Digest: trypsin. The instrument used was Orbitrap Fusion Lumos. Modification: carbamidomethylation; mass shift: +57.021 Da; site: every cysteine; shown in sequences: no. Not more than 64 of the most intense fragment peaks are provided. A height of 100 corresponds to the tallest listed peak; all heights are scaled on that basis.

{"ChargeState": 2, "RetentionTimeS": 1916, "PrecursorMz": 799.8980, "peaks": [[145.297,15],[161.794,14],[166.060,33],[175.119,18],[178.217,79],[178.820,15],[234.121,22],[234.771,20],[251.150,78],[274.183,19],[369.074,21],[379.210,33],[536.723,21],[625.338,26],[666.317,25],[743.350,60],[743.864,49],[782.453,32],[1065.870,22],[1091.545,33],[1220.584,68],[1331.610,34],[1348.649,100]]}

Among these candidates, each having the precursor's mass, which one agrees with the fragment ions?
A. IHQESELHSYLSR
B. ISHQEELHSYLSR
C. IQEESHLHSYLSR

The answer is A, IHQESELHSYLSR. Match counts for b and y ions: 8 for A, 3 for B and 3 for C.

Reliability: very high
Ion assignments:
175.119: y1
625.338: y5
1091.545: y9
1220.584: y10
1348.649: y11
743.350: y12 2+
251.150: b2
379.210: b3
1331.610: y11-NH3
666.317: y11-NH3 2+